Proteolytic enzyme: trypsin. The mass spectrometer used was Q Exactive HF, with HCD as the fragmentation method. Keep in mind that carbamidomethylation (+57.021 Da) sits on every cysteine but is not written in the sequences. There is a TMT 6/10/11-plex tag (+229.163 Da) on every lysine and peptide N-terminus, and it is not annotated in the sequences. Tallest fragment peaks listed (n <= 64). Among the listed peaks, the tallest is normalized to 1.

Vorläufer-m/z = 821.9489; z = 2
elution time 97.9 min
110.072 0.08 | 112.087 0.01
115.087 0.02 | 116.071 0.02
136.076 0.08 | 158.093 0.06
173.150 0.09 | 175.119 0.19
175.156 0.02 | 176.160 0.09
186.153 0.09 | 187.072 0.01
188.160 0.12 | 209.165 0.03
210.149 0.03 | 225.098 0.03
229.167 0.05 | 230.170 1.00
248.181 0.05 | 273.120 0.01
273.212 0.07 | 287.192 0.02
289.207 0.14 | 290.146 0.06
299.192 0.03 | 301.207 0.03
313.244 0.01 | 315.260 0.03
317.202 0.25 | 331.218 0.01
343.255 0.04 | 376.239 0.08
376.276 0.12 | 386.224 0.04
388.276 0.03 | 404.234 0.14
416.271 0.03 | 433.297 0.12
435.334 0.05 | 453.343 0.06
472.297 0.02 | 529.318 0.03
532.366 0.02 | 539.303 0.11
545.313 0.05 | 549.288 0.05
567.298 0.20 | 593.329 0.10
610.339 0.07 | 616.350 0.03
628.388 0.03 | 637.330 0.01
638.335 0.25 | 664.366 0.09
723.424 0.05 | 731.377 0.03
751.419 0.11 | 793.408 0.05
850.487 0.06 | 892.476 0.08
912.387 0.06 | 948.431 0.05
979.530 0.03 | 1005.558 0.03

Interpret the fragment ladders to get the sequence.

The neutral mass calculated from the precursor m/z 821.9489 and charge 2+ is 1641.883 Da.

Here is the y series, read from the C-terminus and starting from water plus a proton (19.018):
y1 376.276: +357.258 = K(+229.16)
y2 433.297: +57.021 = G
y3 593.329: +160.032 = C(+57.02)
y4 664.366: +71.037 = A
y5 793.408: +129.042 = E
y6 892.476: +99.068 = V
y7 1005.558: +113.082 = L/I
Difference between MH+ and the last y ion: 637.33 = residues not identified by this step

b ladder as read from the N-terminus, with a proton (1.007) as the base:
b1 317.202: +316.195 = S with the terminal +229.16
b2 404.234: +87.032 = S
b3 567.298: +163.064 = Y
b4 638.335: +71.037 = A
b5 751.419: +113.084 = L/I
b6 850.487: +99.068 = V
b7 979.530: +129.043 = E

matched_peptide = SSYAIVEACGK; calculated_mass = 1641.880 Da. The masses do not tell L from I, so that choice is not read from the ladders.

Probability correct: 99%
Marked peaks: 376.276: y1, 433.297: y2, 593.329: y3, 664.366: y4, 793.408: y5, 892.476: y6, 1005.558: y7, 317.202: b1, 404.234: b2, 567.298: b3, 638.335: b4, 751.419: b5, 850.487: b6, 979.530: b7, 416.271: y2-NH3, 386.224: b2-H2O, 549.288: b3-H2O, 289.207: a1, 376.239: a2, 539.303: a3, 610.339: a4, 723.424: a5, 136.076: imm Y, 230.170: whole tag